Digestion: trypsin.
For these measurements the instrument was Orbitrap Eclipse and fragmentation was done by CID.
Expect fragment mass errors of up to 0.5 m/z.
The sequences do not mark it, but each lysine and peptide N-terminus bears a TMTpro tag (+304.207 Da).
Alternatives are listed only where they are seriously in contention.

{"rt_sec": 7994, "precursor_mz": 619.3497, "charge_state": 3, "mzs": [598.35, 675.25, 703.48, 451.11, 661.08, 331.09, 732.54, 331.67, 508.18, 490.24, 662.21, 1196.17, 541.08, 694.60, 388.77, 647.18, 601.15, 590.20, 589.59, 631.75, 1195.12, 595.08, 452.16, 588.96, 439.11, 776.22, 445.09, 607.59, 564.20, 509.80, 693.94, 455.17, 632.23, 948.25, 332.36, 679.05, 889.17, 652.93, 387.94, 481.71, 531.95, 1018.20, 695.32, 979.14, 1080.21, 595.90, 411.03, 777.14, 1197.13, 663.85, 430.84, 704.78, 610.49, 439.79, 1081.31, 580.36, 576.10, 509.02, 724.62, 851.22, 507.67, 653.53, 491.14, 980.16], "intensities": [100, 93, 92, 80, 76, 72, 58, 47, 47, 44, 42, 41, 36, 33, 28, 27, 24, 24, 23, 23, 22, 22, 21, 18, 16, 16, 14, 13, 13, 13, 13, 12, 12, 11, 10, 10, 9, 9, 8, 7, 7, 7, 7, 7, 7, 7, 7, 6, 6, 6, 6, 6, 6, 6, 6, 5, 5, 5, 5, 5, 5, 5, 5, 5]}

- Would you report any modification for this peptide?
  No reportable modification.

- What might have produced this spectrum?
  1. NLFGNETDPIK	99%

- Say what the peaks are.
  y_3++ at 331.09, y_4++ at 388.77, y_5++ at 439.11, y_1 at 451.11, y_1 isotope at 452.16, b_6++ at 490.24, b_7++ at 541.08, y_2 at 564.20, y_8++ or b_8-H2O++ at 588.96, b_8++ at 598.35, b_9++ at 647.18, y_9-H2O++ at 653.53, y_3 at 661.08, y_3 isotope at 662.21, b_3 at 679.05, b_10++ at 703.48, y_4 at 776.22, y_4 isotope at 777.14, b_6 at 979.14, b_6 isotope at 980.16, b_7 at 1080.21, b_7 isotope at 1081.31, b_8 at 1195.12

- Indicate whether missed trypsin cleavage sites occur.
  No, none.

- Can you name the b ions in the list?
  b3, b6, b7, b8, b9 and b10.

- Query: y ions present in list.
  y1, y2, y3, y4 and y5.